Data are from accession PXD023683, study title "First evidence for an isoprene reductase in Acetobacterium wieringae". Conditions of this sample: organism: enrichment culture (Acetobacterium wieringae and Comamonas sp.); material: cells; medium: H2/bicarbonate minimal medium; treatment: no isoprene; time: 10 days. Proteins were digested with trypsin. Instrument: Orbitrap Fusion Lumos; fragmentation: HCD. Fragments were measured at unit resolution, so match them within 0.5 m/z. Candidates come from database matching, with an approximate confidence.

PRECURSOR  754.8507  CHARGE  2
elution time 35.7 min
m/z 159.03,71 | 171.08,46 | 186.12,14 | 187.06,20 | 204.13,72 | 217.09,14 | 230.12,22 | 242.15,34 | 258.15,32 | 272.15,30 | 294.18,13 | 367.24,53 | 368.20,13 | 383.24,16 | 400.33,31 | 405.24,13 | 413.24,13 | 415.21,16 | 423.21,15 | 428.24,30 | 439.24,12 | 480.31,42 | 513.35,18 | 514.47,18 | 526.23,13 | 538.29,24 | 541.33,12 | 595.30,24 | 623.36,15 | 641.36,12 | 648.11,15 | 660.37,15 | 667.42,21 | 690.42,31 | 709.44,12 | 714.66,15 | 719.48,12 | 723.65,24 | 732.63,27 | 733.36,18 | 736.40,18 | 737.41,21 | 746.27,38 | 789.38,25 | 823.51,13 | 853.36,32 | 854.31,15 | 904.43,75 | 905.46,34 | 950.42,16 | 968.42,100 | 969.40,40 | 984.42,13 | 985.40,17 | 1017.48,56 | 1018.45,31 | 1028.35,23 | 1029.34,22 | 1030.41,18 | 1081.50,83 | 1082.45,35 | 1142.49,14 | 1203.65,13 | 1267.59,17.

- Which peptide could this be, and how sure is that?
  1. GLAWIDVSEDEM(ox)K (99%)

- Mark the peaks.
    159.03 imm. W
  171.08 b2
  242.15 b3
  294.18 y2
  405.24 y3-H2O
  423.21 y3
  428.24 b4
  513.35 a5
  538.29 y4
  541.33 b5
  737.41 b7-H2O
  746.27 parent-H2O 2+
  853.36 y7
  854.31 y7 M+1
  950.42 y8-H2O
  968.42 y8
  969.40 y8 M+1
  1081.50 y9
  1082.45 y9 M+1
  1267.59 y10

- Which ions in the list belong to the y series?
  y2, y3, y4, y7, y8, y9 and y10.

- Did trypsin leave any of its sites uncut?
  None were missed.